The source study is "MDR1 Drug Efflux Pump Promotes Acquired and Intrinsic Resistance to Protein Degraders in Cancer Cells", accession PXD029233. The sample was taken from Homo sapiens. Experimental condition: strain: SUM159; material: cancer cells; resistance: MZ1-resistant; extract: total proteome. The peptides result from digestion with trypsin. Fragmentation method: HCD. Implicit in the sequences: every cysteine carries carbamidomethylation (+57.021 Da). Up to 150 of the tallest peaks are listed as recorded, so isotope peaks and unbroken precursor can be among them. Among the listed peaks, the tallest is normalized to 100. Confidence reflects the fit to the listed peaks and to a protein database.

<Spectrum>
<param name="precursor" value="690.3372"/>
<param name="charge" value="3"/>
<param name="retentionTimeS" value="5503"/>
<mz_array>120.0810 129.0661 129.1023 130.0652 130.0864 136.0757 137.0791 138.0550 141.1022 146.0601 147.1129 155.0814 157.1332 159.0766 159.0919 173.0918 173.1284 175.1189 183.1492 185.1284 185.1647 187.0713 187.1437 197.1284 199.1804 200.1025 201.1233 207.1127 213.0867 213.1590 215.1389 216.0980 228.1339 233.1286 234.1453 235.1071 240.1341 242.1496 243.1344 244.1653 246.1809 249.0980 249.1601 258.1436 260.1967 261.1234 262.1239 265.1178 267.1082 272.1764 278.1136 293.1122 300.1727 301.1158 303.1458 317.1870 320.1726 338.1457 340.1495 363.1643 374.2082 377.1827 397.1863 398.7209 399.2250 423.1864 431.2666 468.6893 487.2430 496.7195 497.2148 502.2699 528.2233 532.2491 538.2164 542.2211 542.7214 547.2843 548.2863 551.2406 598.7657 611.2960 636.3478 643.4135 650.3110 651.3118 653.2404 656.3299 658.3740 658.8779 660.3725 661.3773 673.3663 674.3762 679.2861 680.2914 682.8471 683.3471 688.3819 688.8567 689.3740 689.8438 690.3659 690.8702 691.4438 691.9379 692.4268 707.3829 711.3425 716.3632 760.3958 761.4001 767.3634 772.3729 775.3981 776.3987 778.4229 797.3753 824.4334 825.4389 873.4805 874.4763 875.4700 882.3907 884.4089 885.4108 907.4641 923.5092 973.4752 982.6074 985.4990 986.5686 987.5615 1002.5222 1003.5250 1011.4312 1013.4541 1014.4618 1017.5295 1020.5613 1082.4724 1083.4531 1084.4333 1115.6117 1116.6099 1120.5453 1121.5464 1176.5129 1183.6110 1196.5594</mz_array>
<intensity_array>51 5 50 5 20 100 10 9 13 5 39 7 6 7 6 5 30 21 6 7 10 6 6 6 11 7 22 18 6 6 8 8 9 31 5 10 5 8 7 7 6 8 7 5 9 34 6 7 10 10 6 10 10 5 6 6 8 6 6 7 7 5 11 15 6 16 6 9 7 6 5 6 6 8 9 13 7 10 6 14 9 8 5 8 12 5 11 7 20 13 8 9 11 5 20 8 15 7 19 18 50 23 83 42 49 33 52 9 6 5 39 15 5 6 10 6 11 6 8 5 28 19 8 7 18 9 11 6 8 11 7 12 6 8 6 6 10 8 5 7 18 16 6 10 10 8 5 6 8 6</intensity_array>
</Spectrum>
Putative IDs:
* YRPDM(ox)PCFLLSNQNAVK, near certain
Modified residues: oxidation on M5
Elemental formula: C90H141N25O27S2
Error: +1.3 ppm
Explained intensity: 28%
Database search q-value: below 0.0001
Protein match: Disks large-associated protein 5 (DLGAP5, Q15398)
Location: 123-139
Taxon: Homo sapiens
Ion assignments: y1 (147.1129) | y2 (246.1809) | y4 (431.2666) | y6 (673.3663) | y7 (760.3958) | y8 (873.4805) | y9 (986.5686) | b2 (320.1726) | b4 (532.2491) | b5 (679.2861) | b5^2+ (340.1495) | b7^2+ (468.6893) | b8 (1083.4531) | b8^2+ (542.2211) | b9^2+ (598.7657) | y1-H2O (129.1023) | y1-NH3 (130.0864) | y6-NH3 (656.3299) | y10-H2O (1115.6117) | b2-NH3 (303.1458) | Imm-F (120.0810) | Imm-Y (136.0757) | Imm-Y isotope (137.0791) | b8^2+ isotope (542.7214) | b5 isotope (680.2914) | y7 isotope (761.4001) | y8 isotope (874.4763) | y10-H2O isotope (1116.6099)
Apparently also in the isolation window: SLYESFVSSSDR (2+, m/z 688.82): y1 (175.1189) | b2 (201.1233) | y5 (551.2406) | y6 (650.3110) | y7 (797.3753) | y8 (884.4089) | y9 (1013.4541) | y10 (1176.5129)